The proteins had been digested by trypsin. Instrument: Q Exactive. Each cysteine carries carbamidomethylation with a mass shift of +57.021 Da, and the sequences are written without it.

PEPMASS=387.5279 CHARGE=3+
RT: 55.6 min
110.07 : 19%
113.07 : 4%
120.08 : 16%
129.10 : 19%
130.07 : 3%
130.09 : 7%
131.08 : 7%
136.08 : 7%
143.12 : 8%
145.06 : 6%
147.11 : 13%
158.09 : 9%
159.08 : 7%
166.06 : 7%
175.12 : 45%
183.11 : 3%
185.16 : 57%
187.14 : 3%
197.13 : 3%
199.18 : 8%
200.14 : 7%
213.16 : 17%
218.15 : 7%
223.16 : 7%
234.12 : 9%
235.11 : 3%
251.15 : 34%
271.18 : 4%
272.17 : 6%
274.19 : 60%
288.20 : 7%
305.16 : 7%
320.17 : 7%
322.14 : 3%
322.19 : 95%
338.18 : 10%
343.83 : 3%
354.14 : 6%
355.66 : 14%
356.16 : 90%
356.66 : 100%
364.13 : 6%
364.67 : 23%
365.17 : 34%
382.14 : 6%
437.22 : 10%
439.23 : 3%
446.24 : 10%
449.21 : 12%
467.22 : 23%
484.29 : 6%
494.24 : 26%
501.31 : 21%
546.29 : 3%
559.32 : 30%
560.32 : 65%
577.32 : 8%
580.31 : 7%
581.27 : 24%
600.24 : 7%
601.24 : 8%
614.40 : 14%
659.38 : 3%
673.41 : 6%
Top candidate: LHSELSGDFR
Confidence in the match: confident, 99%
Other candidates: none
Theoretical neutral mass: 1159.5622 Da; Cleavages seen: 8 of 9; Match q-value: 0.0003; Residues whose order the peaks leave open: L1-H2
Assigned peaks: 175.12 -> y1 | 322.19 -> y2 | 437.22 -> y3 | 494.24 -> y4 | 581.27 -> y5 | 251.15 -> b2 | 338.18 -> b3 | 467.22 -> b4 | 580.31 -> b5 | 158.09 -> y1-NH3 | 305.16 -> y2-NH3 | 320.17 -> b3-H2O | 449.21 -> b4-H2O | 223.16 -> a2 | 439.23 -> a4 | 354.14 -> int HSE | 110.07 -> imm(H) | 120.08 -> imm(F)